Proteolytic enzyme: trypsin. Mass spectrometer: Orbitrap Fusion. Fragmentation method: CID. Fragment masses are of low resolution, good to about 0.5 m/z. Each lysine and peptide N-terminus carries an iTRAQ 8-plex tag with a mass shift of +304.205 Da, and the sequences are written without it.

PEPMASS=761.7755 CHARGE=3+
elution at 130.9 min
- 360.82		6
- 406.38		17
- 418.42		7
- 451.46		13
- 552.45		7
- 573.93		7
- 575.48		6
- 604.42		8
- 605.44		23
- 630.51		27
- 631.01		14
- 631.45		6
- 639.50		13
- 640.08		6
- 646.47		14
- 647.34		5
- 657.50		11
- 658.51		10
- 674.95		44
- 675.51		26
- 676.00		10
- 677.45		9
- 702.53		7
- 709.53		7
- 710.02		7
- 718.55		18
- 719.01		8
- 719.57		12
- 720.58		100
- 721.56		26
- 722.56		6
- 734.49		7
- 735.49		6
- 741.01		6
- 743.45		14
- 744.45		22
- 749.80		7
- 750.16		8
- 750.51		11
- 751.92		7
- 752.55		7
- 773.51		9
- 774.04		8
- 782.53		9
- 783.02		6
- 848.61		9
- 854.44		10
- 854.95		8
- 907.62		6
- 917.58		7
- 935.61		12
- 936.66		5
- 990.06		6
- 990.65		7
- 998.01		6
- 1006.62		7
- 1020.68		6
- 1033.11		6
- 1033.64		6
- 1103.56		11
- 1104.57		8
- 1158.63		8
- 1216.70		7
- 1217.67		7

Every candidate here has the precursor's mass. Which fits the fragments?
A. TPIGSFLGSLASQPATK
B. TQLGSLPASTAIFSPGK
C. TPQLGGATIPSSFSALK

Answer: A (TPIGSFLGSLASQPATK).

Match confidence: 0.99
Annotation:
- 360.82: y4++
- 406.38: b1
- 451.46: y1
- 552.45: y2
- 573.93: b9-H2O++
- 605.44: y3-H2O
- 630.51: b10-H2O++
- 639.50: b10++
- 674.95: b11++
- 702.53: y4-H2O
- 709.53: b12-H2O++
- 718.55: b12++
- 720.58: y4
- 721.56: y4 isotope
- 773.51: b13-H2O++
- 782.53: b13++
- 848.61: y5
- 907.62: b6
- 935.61: y6
- 936.66: y6 isotope
- 1006.62: y7
- 1020.68: b7